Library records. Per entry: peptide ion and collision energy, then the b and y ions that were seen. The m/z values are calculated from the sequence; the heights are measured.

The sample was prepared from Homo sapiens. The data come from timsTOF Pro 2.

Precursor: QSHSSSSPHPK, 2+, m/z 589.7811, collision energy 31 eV
244.166 609 y2
353.157 453 b3
440.189 640 b4
478.277 562 y4
527.221 390 b5
565.309 172 y5
652.341 187 y6
701.285 312 b7
739.373 999 y7
826.405 874 y8
935.397 749 b9
963.464 609 y9
1050.496 359 y10

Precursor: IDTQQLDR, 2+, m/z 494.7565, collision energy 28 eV
229.118 114 b2
290.146 214 y2
330.166 196 b3
403.230 657 y3
458.225 46 b4
531.289 776 y4
586.283 119 b5
659.347 329 y5
699.367 224 b6
760.395 999 y6
875.422 844 y7

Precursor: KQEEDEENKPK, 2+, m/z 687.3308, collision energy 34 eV
630.273 391 b5
859.416 297 y7
1117.501 999 y9
1130.496 297 b9
1245.559 270 y10

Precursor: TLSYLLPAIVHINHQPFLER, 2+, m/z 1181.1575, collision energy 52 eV
302.171 760 b3
465.234 912 b4
578.318 586 b5
661.367 695 y5
691.403 977 b6
789.425 478 y6
859.492 282 b8
926.484 999 y7
1040.527 217 y8
1071.645 217 b10
1153.611 956 y9

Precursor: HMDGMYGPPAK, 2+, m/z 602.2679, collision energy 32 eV
269.107 208 b2
315.203 728 y3
384.134 541 b3
412.255 895 y4
441.155 791 b4
469.277 416 y5
572.196 999 b5
632.340 749 y6
792.280 833 b7
820.402 250 y8
935.429 812 y9
1066.470 458 y10

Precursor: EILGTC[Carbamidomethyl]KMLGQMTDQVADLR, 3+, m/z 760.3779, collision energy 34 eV
243.134 730 b2
356.218 435 b3
514.287 692 b5
617.298 320 y11++
674.318 999 b6
739.361 653 y13++
883.423 384 y15++
933.947 807 y16++
938.952 448 b17++
962.458 999 y17++
996.465 295 b18++
1019.000 256 y18++

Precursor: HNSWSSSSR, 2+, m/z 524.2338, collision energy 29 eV
252.109 696 b2
523.247 493 y5
525.220 999 b4
612.253 354 b5
709.326 531 y6
796.358 784 y7
873.349 126 b8
910.401 316 y8

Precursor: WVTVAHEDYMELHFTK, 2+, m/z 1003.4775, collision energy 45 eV
248.160 835 y2
286.155 344 b2
387.203 786 b3
395.229 688 y3
486.271 491 b4
532.288 999 y4
557.308 884 b5
645.372 180 y5
694.367 360 b6
774.414 393 y6
823.410 197 b7
905.455 672 y7